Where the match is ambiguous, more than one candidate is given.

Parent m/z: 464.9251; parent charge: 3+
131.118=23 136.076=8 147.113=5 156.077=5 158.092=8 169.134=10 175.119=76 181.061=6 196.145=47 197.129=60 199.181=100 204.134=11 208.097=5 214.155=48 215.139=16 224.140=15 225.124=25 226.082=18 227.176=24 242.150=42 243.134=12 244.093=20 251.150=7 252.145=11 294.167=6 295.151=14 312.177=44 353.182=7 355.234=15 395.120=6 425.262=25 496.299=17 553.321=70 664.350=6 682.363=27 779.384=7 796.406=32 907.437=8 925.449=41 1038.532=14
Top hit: ILQIENEGAIHR (prob. 0.99)
Elemental formula: C60H101N19O19
Precursor mass error: +1.0 ppm
Explained intensity: 77%
Source protein: C4a anaphylatoxin (LOC100059239, A0A9L0R7H5)
Taxon: Equus caballus
Stretches of unproven order: none
Annotated peaks:
* 158.092 = y1-NH3
* 175.119 = y1
* 199.181 = a2
* 214.155 = internal-LQ-CO
* 215.139 = internal-IE-CO
* 225.124 = internal-IE-H2O
* 226.082 = internal-EN-H2O
* 227.176 = b2
* 242.150 = internal-LQ
* 243.134 = internal-IE
* 244.093 = internal-EN
* 251.150 = internal-IH
* 294.167 = y2-H2O
* 295.151 = y2-NH3
* 312.177 = y2
* 355.234 = b3
* 425.262 = y3
* 496.299 = y4
* 553.321 = y5
* 664.350 = y6-H2O
* 682.363 = y6
* 779.384 = y7-NH3
* 796.406 = y7
* 907.437 = y8-H2O
* 925.449 = y8
* 1038.532 = y9

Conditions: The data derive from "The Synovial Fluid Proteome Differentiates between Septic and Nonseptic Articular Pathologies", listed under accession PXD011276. Organism of origin: Equus caballus. Recorded for this sample: material: synovial fluid; health: osteochondrosis; extract: ProteoMiner low-abundance protein enrichment, on-bead tryptic digest. Proteolysis: trypsin. Spectra were acquired on Q Exactive.